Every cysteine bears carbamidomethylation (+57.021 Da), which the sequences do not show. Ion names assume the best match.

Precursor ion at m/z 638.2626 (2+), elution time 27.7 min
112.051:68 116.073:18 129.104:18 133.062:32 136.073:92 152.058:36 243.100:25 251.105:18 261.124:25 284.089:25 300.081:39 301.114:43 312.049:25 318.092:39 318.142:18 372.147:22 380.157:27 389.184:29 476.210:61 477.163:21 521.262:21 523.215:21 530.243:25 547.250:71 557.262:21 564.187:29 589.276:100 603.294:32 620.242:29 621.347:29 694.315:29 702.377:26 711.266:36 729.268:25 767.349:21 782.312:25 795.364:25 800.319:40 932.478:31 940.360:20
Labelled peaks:
y1 +N	133.062
y2 +Q	261.124
y3 +G	318.142
y4 +A	389.184
y5 +S	476.210
y6 +A	547.250
y7 +F	694.315
y8 +T	795.364
b3 +DSD	318.092
b6 +YTF	729.268
b7 +A	800.319
y3-NH3	301.114
y4-NH3	372.147
b3-H2O	300.081
b5-H2O	564.187
b6-H2O	711.266
b7-H2O	782.312
b9-H2O	940.360
imm Y	136.073
Candidate: DSDYTFASAGQN
ID confidence: 0.99
Next best: n/a
Chemical formula: C53H74N14O23; Calculated monoisotopic mass: 1274.5051 Da; Explained intensity: 52%; Bonds covered: 9 of 11; Cleavage: one end was not made by the enzyme; Order taken from the database: D1-D3

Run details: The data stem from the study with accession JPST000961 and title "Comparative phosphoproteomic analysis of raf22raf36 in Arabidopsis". The material is from Arabidopsis thaliana. The digestion used trypsin. Recorded on TripleTOF 5600.